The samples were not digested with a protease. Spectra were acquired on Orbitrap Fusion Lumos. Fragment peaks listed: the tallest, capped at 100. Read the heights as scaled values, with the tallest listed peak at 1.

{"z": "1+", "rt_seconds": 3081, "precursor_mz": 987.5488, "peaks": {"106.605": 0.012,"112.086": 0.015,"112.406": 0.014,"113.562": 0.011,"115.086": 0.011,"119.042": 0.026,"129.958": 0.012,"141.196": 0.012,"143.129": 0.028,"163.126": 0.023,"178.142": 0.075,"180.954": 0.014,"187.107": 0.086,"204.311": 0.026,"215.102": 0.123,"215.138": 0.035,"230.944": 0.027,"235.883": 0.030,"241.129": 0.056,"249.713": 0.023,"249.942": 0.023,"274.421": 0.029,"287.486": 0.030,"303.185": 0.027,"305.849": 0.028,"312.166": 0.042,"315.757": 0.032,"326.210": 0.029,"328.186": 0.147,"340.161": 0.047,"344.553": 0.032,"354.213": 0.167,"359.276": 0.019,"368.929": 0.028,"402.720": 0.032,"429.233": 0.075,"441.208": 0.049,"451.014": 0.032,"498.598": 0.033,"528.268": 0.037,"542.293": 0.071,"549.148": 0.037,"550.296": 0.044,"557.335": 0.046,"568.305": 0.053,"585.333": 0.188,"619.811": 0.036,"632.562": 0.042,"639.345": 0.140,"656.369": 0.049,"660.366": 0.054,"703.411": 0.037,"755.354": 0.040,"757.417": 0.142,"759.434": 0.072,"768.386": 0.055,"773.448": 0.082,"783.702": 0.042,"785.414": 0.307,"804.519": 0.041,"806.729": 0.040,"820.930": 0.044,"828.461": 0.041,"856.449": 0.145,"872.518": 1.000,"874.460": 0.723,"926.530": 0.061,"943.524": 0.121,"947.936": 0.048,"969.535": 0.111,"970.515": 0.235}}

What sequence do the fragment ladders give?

Neutral mass 986.542 Da (precursor m/z 987.5488, 1+).

Starting from water plus a proton (19.018), the y series reads from the C-terminus:
y(n) 660.366: +641.348 = an unassigned stretch
y(n) 773.448: +113.082 = L/I
y(n) 872.518: +99.070 = V
From the final y ion to the whole peptide (MH+): 115.03 = D

b series (read from the N-terminus; start 1.007, a proton):
b2 215.102: +214.095 = tentatively D + V, order unknown
b3 328.186: +113.084 = L/I
b4 429.233: +101.047 = T
b5 585.333: +156.100 = R
b6 656.369: +71.036 = A
b7 785.414: +129.045 = E
b8 856.449: +71.035 = A
From the final b ion to the full peptide (MH+, water subtracted): 113.09 = L/I

The peptide in the match is DVLTRAEAL, at 986.540 Da by calculation. Caveat: nothing in these steps tells L from I.

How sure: very high, 99%
Labelled peaks: y8 at 872.518, b7 at 785.414, prec-NH3 at 970.515, b5 at 585.333, b3 at 328.186, b8 at 856.449, a7 at 757.417, b6-NH3 at 639.345, b2 at 215.102, prec-H2O at 969.535, a2 at 187.107, y7 at 773.448, b4 at 429.233, y5-NH3 at 542.293, b7-NH3 at 768.386, y6 at 660.366, b5-NH3 at 568.305, b6 at 656.369, a5 at 557.335, int LT at 215.138, imm(R-NH3) at 112.086